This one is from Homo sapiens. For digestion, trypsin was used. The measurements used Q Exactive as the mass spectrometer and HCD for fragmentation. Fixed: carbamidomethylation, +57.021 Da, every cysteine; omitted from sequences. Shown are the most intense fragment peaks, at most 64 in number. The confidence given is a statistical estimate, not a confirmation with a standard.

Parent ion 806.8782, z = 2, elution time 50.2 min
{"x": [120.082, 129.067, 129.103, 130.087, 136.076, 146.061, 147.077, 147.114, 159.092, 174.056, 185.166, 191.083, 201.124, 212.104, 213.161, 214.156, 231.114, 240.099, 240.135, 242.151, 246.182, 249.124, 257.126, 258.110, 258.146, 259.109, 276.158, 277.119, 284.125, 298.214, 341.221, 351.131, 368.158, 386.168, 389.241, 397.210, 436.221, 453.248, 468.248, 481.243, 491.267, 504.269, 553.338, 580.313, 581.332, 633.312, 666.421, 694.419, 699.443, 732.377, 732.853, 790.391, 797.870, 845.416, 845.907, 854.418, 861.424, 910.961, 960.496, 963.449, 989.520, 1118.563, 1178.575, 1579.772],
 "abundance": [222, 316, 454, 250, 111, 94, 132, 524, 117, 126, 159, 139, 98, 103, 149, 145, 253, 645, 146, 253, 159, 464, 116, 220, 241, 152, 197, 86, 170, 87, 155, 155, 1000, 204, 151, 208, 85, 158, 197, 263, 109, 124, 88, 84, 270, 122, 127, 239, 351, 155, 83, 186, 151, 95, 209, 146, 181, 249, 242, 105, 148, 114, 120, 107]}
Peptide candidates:
* EFW[Dioxidation]EKEVEDIEK: 90%
Mods: dioxidation on W3
Monoisotopic mass: 1611.7304 Da
Mass error: +7.1 ppm
Explained intensity: 30%
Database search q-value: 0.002
Species: Homo sapiens
Neutral mass: 1611.742 Da
Fragment matches: 120.082 (imm(F)), 129.103 (y1-H2O+), 130.087 (y1-NH3+), 147.114 (y1+), 159.092 (imm(W)), 249.124 (a2+), 258.146 (y2-H2O+), 259.109 (b2-H2O+), 276.158 (y2+), 277.119 (b2+), 389.241 (y3+), 504.269 (y4+), 633.312 (y5+), 732.377 (y6+), 797.870 (p-H2O++), 861.424 (y7+), 989.520 (y8+), 1118.563 (y9+)